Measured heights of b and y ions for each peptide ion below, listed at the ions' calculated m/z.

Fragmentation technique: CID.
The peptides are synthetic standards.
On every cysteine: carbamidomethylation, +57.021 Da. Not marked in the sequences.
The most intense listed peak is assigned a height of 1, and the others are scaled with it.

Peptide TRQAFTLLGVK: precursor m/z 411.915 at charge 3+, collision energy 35
147.113 <0.096> [y1], 208.647 <0.036> [y4^2+], 229.130 <0.051> [b4^2+], 246.181 <0.050> [y2], 258.156 <0.045> [b2]
265.189 <0.128> [y5^2+], 303.203 <1.000> [y3], 315.713 <0.292> [y6^2+], 353.188 <0.360> [b6^2+], 389.247 <0.128> [y7^2+]
416.287 <0.283> [y4], 424.766 <0.025> [y8^2+], 457.252 <0.340> [b4], 466.272 <0.766> [b8^2+], 488.795 <0.015> [y9^2+]
494.782 <0.093> [b9^2+], 529.371 <0.289> [y5], 544.317 <0.179> [b10^2+], 604.320 <0.141> [b5], 630.419 <0.561> [y6]
705.368 <0.063> [b6], 777.487 <0.038> [y7], 818.452 <0.038> [b7], 988.557 <0.003> [b9]

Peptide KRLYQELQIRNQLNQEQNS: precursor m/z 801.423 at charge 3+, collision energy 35
281.179 <0.001> [b4^2+], 285.203 <0.007> [b2], 345.208 <0.003> [b5^2+], 348.151 <0.043> [y3], 398.287 <0.006> [b3]
409.730 <0.009> [b6^2+], 466.272 <0.041> [b7^2+], 477.194 <0.023> [y4], 530.301 <0.035> [b8^2+], 561.351 <0.018> [b4]
586.843 <0.093> [b9^2+], 605.253 <0.066> [y5], 664.893 <0.243> [b10^2+], 672.337 <0.041> [y11^2+], 689.409 <0.025> [b5]
719.295 <0.118> [y6], 721.915 <0.085> [b11^2+], 736.366 <0.031> [y12^2+], 785.944 <0.303> [b12^2+], 792.908 <0.270> [y13^2+]
818.452 <0.027> [b6], 832.380 <0.030> [y7], 842.486 <0.855> [b13^2+], 857.429 <0.007> [y14^2+], 899.508 <0.620> [b14^2+]
921.459 <0.009> [y15^2+], 931.536 <0.029> [b7], 960.438 <0.009> [y8], 963.537 <0.691> [b15^2+], 1002.990 <0.006> [y16^2+]
1028.058 <1.000> [b16^2+], 1059.532 <0.029> [y17^2+], 1059.595 <0.029> [b8], 1074.481 <0.056> [y9], 1092.088 <0.952> [b17^2+]
1137.583 <0.030> [y18^2+], 1149.109 <0.028> [b18^2+], 1172.679 <0.014> [b9], 1230.582 <0.025> [y10], 1328.780 <0.001> [b10]
1343.666 <0.014> [y11], 1442.823 <0.001> [b11], 1471.725 <0.004> [y12], 1584.809 <0.001> [y13], 1713.851 <0.001> [y14]

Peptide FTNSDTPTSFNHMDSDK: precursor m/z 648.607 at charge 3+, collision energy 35
249.123 <0.060> [b2], 262.140 <0.001> [y2], 298.123 <0.001> [y5^2+], 349.172 <0.018> [y3], 363.166 <0.007> [b3]
366.653 <0.003> [y6^2+], 423.674 <0.002> [y7^2+], 450.198 <0.015> [b4], 464.199 <0.006> [y4], 497.208 <0.004> [y8^2+]
540.724 <0.013> [y9^2+], 565.225 <0.027> [b5], 591.248 <0.010> [y10^2+], 595.239 <0.011> [y5], 639.775 <0.116> [y11^2+]
666.273 <0.012> [b6], 675.291 <0.001> [b12^2+], 690.298 <0.215> [y12^2+], 732.298 <0.010> [y6], 740.812 <0.002> [b13^2+]
747.812 <0.174> [y13^2+], 763.326 <0.001> [b7], 791.328 <0.246> [y14^2+], 798.325 <0.017> [b14^2+], 841.841 <0.005> [b15^2+]
846.341 <0.012> [y7], 848.349 <1.000> [y15^2+], 864.373 <0.002> [b8], 898.873 <0.170> [y16^2+], 899.355 <0.170> [b16^2+]
951.405 <0.001> [b9], 993.409 <0.005> [y8], 1080.442 <0.007> [y9], 1098.474 <0.001> [b10], 1181.489 <0.003> [y10]
1212.517 <0.001> [b11], 1278.542 <0.015> [y11], 1349.576 <0.001> [b12], 1379.590 <0.002> [y12], 1480.616 <0.001> [b13]
1494.617 <0.001> [y13]

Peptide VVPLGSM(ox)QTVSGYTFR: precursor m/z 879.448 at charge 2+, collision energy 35
296.197 <0.002> [b3], 322.187 <0.006> [y2], 409.281 <0.004> [b4], 423.235 <0.035> [y3], 466.302 <0.004> [b5]
553.334 <0.003> [b6], 586.298 <0.012> [y4], 603.285 <0.001> [y10^2+], 643.320 <0.039> [y5], 675.311 <0.006> [y12^2+]
700.370 <0.008> [b7], 730.352 <0.088> [y6], 780.380 <1.000> [y14^2+], 828.428 <0.012> [b8], 829.420 <0.030> [y7]
829.914 <0.030> [y15^2+], 929.476 <0.010> [b9], 930.468 <0.027> [y8], 1028.544 <0.050> [b10], 1058.526 <0.017> [y9]
1115.577 <0.019> [b11], 1172.598 <0.006> [b12], 1205.562 <0.010> [y10], 1292.594 <0.013> [y11], 1335.661 <0.027> [b13]
1349.615 <0.036> [y12], 1436.709 <0.006> [b14], 1462.699 <0.004> [y13], 1559.752 <0.018> [y14], 1583.777 <0.005> [b15]